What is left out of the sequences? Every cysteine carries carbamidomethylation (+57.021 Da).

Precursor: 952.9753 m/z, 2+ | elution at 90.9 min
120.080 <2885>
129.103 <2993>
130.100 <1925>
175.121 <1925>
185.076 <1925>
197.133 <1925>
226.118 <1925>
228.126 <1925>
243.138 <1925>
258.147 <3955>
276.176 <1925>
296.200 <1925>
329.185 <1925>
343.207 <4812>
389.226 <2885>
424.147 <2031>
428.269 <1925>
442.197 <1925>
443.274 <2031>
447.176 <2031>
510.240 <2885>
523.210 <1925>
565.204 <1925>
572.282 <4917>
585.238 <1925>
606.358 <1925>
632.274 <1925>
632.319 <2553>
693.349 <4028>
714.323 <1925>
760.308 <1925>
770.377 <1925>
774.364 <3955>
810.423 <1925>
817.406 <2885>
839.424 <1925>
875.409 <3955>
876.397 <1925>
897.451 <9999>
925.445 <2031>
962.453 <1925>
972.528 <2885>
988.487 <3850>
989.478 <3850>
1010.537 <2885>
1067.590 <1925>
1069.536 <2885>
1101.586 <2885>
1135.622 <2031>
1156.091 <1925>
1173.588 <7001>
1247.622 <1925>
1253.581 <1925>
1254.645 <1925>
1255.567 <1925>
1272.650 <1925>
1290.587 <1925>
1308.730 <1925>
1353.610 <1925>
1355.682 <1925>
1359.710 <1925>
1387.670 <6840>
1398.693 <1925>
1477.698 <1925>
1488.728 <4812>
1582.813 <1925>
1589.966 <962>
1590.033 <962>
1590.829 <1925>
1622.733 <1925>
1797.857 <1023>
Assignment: YGPVTDVYIPLDFYSR
P(correct): 0.99
Alternative assignments: none close
Mods: none; Molecular formula: C91H129N19O26; Bonds covered: 8 of 15; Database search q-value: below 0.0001; Observed mass: 1903.936 Da; Order not fixed by the main ion series: Y1-V4, P10-D12, F13-S15
Peak labels: y7+ (897.451), y9+ (1173.588), y11+ (1387.670), y4+ (572.282), y12+ (1488.728), F immonium (120.080), y8+ (1010.537), y1+ (175.121), y10-H2O+ (1254.645), y10+ (1272.650)

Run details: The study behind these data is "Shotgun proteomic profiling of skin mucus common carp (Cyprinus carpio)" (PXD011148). Biological source: Cyprinus carpio. Recorded for this sample: material: skin mucus; treatment: Ichthyophthirius multifiliis exposure by cohabitation; time: 9 days post-exposure; group: exposed 9 days. The protease here was trypsin. Data were collected on TripleTOF 5600.